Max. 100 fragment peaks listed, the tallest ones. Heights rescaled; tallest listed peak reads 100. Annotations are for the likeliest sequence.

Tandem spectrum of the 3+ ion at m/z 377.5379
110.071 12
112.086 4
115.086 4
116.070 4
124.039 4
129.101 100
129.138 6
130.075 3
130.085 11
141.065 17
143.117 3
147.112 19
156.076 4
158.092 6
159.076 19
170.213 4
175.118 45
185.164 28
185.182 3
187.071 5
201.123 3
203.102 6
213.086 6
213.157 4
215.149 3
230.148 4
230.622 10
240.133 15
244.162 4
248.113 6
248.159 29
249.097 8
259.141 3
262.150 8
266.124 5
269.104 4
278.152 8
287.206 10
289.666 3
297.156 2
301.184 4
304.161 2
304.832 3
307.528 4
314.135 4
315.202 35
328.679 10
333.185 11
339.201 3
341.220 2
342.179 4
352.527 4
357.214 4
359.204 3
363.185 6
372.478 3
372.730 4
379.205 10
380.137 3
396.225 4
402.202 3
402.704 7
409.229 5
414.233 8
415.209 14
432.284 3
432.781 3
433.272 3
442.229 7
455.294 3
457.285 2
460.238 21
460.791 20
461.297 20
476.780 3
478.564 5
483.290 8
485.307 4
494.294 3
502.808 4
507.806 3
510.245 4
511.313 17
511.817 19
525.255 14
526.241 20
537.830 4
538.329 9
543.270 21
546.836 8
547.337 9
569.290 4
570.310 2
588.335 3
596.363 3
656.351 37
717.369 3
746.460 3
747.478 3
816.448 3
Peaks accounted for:
  116.070 y2-NH3++
  129.101 y1-H2O+
  130.085 y1-NH3+
  147.112 y1+
  159.076 a2+
  187.071 b2+
  230.148 y2-H2O+
  230.622 y4++
  248.159 y2+
  297.156 b3-H2O+
  314.135 int. PDT
  339.201 int. EKV-H2O
  357.214 int. EKV
  363.185 y3+
  396.225 b4-H2O+
  414.233 b4+
  442.229 b8++
  460.238 y4+
  485.307 int. KVEK
  526.241 b5-NH3+
  543.270 b5+
  588.335 y5+
  717.369 y6+
  816.448 y7+
Matches:
- GEKVEKPDTK	confident, 99%
Modifications: none; Chemical formula: C48H83N13O18; Monoisotopic mass: 1129.5979 Da; Cleavages seen: 8 of 9; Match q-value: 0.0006; From protein: Large ribosomal subunit protein eL6 (RPL6, Q02878); Residues: 3-12; Species: Homo sapiens; Measured neutral mass: 1129.592 Da; Specificity: one end was not made by the enzyme; Residues the ladder does not order: G1-E2

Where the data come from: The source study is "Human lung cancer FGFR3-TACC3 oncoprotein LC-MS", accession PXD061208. Species of origin: Homo sapiens. Digested with trypsin. Run on Orbitrap Exploris 480, fragmented with HCD.